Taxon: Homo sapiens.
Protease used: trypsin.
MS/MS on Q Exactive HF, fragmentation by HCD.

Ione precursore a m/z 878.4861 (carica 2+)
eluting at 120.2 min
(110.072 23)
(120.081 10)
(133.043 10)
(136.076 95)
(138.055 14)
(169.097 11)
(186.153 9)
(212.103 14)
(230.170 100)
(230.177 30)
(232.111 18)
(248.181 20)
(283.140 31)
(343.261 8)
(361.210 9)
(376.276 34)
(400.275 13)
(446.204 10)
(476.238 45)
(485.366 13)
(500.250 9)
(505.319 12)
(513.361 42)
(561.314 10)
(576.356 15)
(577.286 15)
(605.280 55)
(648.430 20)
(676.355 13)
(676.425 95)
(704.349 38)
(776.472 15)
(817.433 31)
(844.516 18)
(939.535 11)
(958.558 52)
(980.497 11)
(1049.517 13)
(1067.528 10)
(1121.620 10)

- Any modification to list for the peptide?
  Affirmative: a TMT 6/10/11-plex tag on the N-terminus and a TMT 6/10/11-plex tag on K11.

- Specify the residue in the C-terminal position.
  K (lysine).

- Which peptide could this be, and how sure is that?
  1) (tmt)-MDEVLYSIAEK(tmt) [firm]

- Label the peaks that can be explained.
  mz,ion
136.076,imm Y
230.170,intact tag
361.210,b1
376.276,y1
476.238,b2
505.319,y2
576.356,y3
577.286,a3
605.280,b3
676.355,a4
704.349,b4
776.472,y5
817.433,b5
939.535,y6
980.497,b6
1049.517,b7-H2O
1067.528,b7